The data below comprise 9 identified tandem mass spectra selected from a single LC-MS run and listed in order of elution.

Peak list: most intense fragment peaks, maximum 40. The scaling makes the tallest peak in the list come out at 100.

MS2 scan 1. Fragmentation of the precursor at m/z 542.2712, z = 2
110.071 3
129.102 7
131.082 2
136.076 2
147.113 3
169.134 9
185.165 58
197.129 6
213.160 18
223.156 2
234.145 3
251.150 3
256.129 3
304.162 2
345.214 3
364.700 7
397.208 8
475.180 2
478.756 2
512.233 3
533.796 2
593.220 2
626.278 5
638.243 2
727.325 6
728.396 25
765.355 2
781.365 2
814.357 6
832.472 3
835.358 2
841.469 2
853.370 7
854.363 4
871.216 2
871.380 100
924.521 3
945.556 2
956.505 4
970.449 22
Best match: IVGSTNDYSK (99%)
Chemical formula: C46H74N12O18; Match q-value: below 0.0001
Assigned peaks: y1-H2O = 129.102, immonium Y = 136.076, y1 = 147.113, a2 = 185.165, b2 = 213.160, y2 = 234.145, y3 = 397.208, y4 = 512.233, y5 = 626.278, y6 = 727.325, y7 = 814.357, y8-H2O = 853.370, y8 = 871.380, y9 = 970.449

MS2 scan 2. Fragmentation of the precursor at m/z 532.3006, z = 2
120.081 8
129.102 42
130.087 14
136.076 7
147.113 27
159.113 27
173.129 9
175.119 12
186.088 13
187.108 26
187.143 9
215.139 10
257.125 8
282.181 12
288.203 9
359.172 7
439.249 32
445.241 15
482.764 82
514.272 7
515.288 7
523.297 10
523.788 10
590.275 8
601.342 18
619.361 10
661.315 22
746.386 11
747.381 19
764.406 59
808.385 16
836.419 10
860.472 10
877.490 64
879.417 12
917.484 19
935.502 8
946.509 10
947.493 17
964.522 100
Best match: VSLYRPSNK (99%)
Chemical formula: C47H78N14O14; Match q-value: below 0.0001
Assigned peaks: y1-H2O = 129.102, y1-NH3 = 130.087, immonium Y = 136.076, y1 = 147.113, a2 = 159.113, b2 = 187.108, b3-H2O = 282.181, y7^2 = 439.249, y4 = 445.241, y8^2 = 482.764, precursor-H2O^2 = 523.297, precursor-NH3^2 = 523.788, y5 = 601.342, b5 = 619.361, y6-NH3 = 747.381, y6 = 764.406, y7 = 877.490, b8 = 917.484, y8-H2O = 946.509, y8-NH3 = 947.493, y8 = 964.522

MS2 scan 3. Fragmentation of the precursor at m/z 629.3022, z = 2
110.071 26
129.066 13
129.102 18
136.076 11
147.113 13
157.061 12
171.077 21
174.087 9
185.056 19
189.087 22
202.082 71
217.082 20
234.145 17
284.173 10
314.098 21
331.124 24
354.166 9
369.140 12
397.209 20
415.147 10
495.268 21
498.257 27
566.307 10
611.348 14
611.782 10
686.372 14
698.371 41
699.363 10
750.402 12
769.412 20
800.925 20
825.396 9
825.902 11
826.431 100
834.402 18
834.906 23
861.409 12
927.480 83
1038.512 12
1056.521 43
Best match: SNETGASLTYSK (99%)
Chemical formula: C52H84N14O22; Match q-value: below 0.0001
Assigned peaks: int(GA) = 129.066, y1-H2O = 129.102, immonium Y = 136.076, y1 = 147.113, a2 = 174.087, b2-NH3 = 185.056, b2 = 202.082, y2 = 234.145, b3-NH3 = 314.098, b3 = 331.124, y3 = 397.209, b4-NH3 = 415.147, y4 = 498.257, y5 = 611.348, y6 = 698.371, y7 = 769.412, y8 = 826.431, y9 = 927.480, y10-H2O = 1038.512, y10 = 1056.521

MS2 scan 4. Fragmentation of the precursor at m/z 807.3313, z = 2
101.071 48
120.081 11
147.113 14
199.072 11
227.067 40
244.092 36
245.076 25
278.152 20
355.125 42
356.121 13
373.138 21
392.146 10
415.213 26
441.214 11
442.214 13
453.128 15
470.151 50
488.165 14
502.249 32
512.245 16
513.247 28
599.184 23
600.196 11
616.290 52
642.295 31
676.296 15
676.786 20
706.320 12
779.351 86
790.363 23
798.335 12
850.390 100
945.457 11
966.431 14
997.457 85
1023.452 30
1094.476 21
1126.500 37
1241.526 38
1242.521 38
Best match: EDQDEFAYNSHMK (99%)
Chemical formula: C68H96N18O26S; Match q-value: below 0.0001
Assigned peaks: immonium Q = 101.071, immonium F = 120.081, y1 = 147.113, b2-H2O = 227.067, int(DQ) = 244.092, b2 = 245.076, y2 = 278.152, b3-H2O = 355.125, b3 = 373.138, int(DEF) = 392.146, y3 = 415.213, b4-H2O = 470.151, b4 = 488.165, y4 = 502.249, y5 = 616.290, y11-H2O^2 = 676.296, y11-NH3^2 = 676.786, y6 = 779.351, precursor-H2O^2 = 798.335, y7 = 850.390, y8 = 997.457, y9 = 1126.500, y10 = 1241.526, y10 13C = 1242.521

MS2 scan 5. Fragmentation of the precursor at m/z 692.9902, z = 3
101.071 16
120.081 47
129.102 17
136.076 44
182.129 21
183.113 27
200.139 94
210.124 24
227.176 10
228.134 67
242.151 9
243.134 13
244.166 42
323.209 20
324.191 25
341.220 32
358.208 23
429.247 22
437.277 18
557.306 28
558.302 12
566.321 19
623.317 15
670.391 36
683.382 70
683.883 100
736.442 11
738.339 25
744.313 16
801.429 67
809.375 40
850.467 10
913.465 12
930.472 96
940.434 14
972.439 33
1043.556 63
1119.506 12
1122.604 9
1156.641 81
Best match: TGANEAAEITFYADTNFGGK (90%)
Chemical formula: C91H133N23O33; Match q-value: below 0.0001
Assigned peaks: immonium F = 120.081, y1-H2O = 129.102, immonium Y = 136.076, y6 = 623.317, y7 = 738.339, b8 = 744.313, y8 = 809.375, b10-H2O = 940.434, y9 = 972.439, y10 = 1119.506
Further peaks fit a co-eluting peptide: QVLLEMLQANPK (2+, m/z 692.39): b2 = 228.134, y2 = 244.166, y3 = 358.208, y4 = 429.247, y5 = 557.306, y7 = 801.429, y8 = 930.472, y9 = 1043.556, y10 = 1156.641

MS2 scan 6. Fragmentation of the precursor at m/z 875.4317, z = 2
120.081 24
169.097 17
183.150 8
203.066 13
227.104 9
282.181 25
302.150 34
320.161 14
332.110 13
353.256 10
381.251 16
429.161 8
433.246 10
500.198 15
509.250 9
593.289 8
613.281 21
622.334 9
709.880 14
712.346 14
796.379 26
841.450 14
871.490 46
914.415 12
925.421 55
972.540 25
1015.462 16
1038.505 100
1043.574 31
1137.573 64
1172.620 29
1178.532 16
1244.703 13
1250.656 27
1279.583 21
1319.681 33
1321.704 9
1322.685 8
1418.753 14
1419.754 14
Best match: SDEPALVIEC[+71.0371]LNGYR (90%)
Assigned peaks: int(PA) = 169.097, b2 = 203.066, int(EP) = 227.104, int(PAL) = 282.181, b3 = 332.110, int(PALV) = 381.251, b4 = 429.161, b5 = 500.198, y4 = 509.250, b6 = 613.281, y5 = 622.334, y12^2 = 709.880, b7 = 712.346, y6 = 796.379, y7 = 925.421, y8 = 1038.505, y9 = 1137.573, y10 = 1250.656, y11 = 1321.704, y12 = 1418.753, y12 13C = 1419.754

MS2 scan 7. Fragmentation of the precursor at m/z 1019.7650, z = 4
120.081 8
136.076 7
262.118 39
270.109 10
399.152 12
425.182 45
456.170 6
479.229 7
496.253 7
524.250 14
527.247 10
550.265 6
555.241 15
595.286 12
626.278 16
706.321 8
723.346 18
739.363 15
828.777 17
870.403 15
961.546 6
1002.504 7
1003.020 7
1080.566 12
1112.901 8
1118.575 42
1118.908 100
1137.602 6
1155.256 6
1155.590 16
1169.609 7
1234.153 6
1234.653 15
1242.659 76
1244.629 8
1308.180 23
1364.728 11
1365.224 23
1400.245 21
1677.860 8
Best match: FNYVAQPGDEGVALMPNIGVYDKYSISWGYRPILDK (90%)
Chemical formula: C189H279N45O54S; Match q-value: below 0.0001
Assigned peaks: immonium F = 120.081, immonium Y = 136.076, b2 = 262.118, int(PGD) = 270.109, int(PGDE) = 399.152, b3 = 425.182, int(PGDEG) = 456.170, a4 = 496.253, b4 = 524.250, int(PGDEGV) = 555.241, b5 = 595.286, b6-NH3 = 706.321, b6 = 723.346, y21^3 = 828.777, y8 = 961.546, y16^2 = 1002.504, y18^2 = 1080.566, y30^3 = 1118.575, y30^3 13C = 1118.908, y21-NH3^2 = 1234.153, y10 = 1234.653, y21^2 = 1242.659, y22^2 = 1308.180, y23^2 = 1364.728, y23^2 13C = 1365.224, y24^2 = 1400.245

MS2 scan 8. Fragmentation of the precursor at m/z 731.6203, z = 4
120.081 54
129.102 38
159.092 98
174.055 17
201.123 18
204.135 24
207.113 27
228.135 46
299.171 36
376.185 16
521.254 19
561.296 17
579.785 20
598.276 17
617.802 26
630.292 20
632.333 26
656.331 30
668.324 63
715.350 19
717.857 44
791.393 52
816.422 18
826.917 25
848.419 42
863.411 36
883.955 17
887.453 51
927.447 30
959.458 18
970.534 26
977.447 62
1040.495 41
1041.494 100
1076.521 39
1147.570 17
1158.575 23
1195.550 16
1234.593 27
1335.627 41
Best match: INAMVKEGWELAFVTSAVESEAGKGDGK (99%)
Chemical formula: C128H203N33O43S; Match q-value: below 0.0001
Assigned peaks: immonium F = 120.081, y1-H2O = 129.102, immonium W = 159.092, int(VT) = 201.123, y2 = 204.135, b2 = 228.135, b3 = 299.171, y4 = 376.185, y6 = 561.296, b10^2 = 579.785, y13^2 = 617.802, y7 = 632.333, y14^2 = 668.324, y15^2 = 717.857, y16^2 = 791.393, y17^2 = 826.917, y9 = 848.419, y10-H2O = 959.458, y10 = 977.447, y11 = 1076.521, y12 = 1147.570, b10 = 1158.575, y13 = 1234.593, y14 = 1335.627

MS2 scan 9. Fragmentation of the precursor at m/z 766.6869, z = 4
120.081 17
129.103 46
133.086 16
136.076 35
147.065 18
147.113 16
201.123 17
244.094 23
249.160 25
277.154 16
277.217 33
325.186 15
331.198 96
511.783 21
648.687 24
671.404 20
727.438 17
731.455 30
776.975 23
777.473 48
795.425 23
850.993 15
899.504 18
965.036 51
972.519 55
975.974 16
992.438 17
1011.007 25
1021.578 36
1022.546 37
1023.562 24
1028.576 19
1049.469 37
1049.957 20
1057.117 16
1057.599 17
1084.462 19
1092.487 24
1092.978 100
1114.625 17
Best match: IKEPNLAANAIDNFVLAKLEEVNLLPSK (90%)
Chemical formula: C139H231N35O42; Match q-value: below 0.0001
Assigned peaks: immonium F = 120.081, y1-H2O = 129.103, y1 = 147.113, int(PNL) = 325.186, y3 = 331.198, b10^2 = 511.783, y6 = 671.404, y13^2 = 727.438, y14^2 = 776.975, y8 = 899.504, y17^2 = 965.036, y18^2 = 1021.578, b10 = 1022.546, y9 = 1028.576, y19^2 = 1057.117

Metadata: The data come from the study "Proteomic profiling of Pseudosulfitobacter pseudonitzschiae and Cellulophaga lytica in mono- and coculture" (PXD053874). The study's record names Cellulophaga lytica and Pseudosulfitobacter pseudonitzschiae. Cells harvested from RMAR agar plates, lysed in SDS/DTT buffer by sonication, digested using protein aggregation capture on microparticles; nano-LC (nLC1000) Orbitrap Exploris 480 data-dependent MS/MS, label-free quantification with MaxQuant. The sample: material: cells from agar colonies; medium: RMAR agar (1.2% agar). Cleaved with trypsin. MS/MS on Orbitrap Exploris 480, fragmentation by HCD.